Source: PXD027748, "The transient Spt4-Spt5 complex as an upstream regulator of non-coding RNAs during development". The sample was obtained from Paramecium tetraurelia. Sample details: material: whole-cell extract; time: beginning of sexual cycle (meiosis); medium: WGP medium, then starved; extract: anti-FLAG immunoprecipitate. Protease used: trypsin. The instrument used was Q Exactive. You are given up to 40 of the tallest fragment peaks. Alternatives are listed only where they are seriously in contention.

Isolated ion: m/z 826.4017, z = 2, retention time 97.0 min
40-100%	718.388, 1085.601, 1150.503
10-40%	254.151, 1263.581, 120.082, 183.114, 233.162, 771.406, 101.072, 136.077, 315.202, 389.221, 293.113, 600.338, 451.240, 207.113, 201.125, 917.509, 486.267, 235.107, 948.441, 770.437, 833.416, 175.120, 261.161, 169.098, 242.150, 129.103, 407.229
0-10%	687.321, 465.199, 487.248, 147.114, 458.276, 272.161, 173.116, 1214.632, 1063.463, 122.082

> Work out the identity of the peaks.
* 175.120 = y1 +R
* 718.388 = y6
* 833.416 = y7 +D
* 948.441 = y8 +D
* 1063.463 = y9 +D
* 1150.503 = y10 +S
* 1263.581 = y11 +L
* 261.161 = b2 +FL
* 389.221 = b3 +Q
* 687.321 = y12-H2O 2+
* 233.162 = a2
* 101.072 = imm Q
* 120.082 = imm F

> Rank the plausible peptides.
FLQLSDDDPAVFER (prob. 0.99)
Probable co-eluting peptide: VTAYEPAFGIIGDPAK (2+), giving y1 147.114, b2 201.125, b3 272.161, y3 315.202, y5 487.248, y6 600.338, y8 770.437, y9 917.509, y11 1085.601